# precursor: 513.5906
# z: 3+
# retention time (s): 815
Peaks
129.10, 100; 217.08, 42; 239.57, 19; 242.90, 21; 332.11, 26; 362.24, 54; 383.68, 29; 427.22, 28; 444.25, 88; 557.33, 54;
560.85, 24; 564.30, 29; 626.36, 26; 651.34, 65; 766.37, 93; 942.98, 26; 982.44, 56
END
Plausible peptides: {"KSEVISEDSSDSKK": 0.90}
Precursor error: +1.8 ppm
Share of listed intensity explained: 88%
Bond coverage: 6 of 13
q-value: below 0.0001
Precursor neutral mass: 1537.750 Da
Annotation: y3 at 362.24, y5 at 564.30, y6 at 651.34, y7 at 766.37, y7(2+) at 383.68, y9 at 982.44, b4 at 444.25, b5 at 557.33, y1-H2O at 129.10, b4-NH3 at 427.22, b6-H2O at 626.36, int(SE) at 217.08, int(SED) at 332.11

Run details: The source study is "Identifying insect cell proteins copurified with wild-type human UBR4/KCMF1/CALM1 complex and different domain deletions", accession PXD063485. Taxon: Trichoplusia ni. Recorded for this sample: strain: High Five cells; material: purified recombinant human UBR4/KCMF1/CALM1 complex with copurified insect proteins; extract: HisTrap affinity and size-exclusion purification. Digest: trypsin. Setup: Orbitrap Exploris 480, HCD.